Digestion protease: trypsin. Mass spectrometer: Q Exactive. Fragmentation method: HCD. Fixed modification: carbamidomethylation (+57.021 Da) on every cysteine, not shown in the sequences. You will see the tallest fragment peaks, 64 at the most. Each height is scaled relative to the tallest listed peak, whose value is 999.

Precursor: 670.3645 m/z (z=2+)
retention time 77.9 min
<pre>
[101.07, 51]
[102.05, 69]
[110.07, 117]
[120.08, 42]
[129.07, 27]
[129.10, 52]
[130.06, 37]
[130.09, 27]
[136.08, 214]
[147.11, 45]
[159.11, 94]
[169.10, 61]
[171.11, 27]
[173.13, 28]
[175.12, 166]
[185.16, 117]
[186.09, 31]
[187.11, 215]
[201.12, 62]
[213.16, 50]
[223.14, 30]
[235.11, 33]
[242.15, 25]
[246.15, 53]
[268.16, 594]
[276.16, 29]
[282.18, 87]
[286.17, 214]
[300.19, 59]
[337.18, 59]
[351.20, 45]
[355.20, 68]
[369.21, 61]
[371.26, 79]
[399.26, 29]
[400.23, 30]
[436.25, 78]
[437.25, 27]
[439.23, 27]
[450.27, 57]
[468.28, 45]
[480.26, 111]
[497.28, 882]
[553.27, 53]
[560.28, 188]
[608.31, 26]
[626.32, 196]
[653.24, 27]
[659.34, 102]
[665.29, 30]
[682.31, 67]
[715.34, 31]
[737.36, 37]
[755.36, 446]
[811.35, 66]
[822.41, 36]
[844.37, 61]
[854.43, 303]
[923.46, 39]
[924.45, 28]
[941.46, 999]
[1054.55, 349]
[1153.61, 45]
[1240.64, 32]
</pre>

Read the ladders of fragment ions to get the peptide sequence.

Taking the precursor at m/z 670.3645 with its charge of 2+, we get a neutral mass of 1338.714 Da.

Reading the y ions from the C-terminus, with water plus a proton (19.018) as the start:
y1 175.12: +156.10 = R
y3 400.23: +225.11 = perhaps P + Q (order unknown)
y4 497.28: +97.05 = P
y5 626.32: +129.04 = E
y6 755.36: +129.04 = E
y7 854.43: +99.07 = V
y8 941.46: +87.03 = S
y9 1054.55: +113.09 = L/I
y10 1153.61: +99.06 = V
y11 1240.64: +87.03 = S
MH+ - last y ion: 99.08 = V

b series, reading in from the N-terminus, initial value a proton (1.007):
b2 187.11: +186.10 = perhaps S + V (order unknown)
b3 286.17: +99.06 = V
b4 399.26: +113.09 = L/I

Result: VSVLSVEEP{225.11}R, incomplete where a mass is shown. Each L may be isoleucine.

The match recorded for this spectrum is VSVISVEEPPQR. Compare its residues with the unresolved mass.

PQ weighs 225.111, for the gap of 225.11.
The peptide's calculated mass is 1338.714 Da.

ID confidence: 99%
Ion assignments:
101.07: immonium Q
102.05: immonium E
159.11: a2
169.10: b2-H2O
173.13: int(IS-CO)
175.12: y1
185.16: int(VI-CO)
187.11: b2
201.12: int(IS)
213.16: int(VI)
268.16: b3-H2O
282.18: int(SVI-H2O)
286.17: b3
300.19: int(SVI)
371.26: a4
399.26: b4
400.23: y3
468.28: b5-H2O
480.26: y4-NH3
497.28: y4
608.31: y5-H2O
626.32: y5
737.36: y6-H2O
755.36: y6
854.43: y7
923.46: y8-H2O
941.46: y8
1054.55: y9
1153.61: y10
1240.64: y11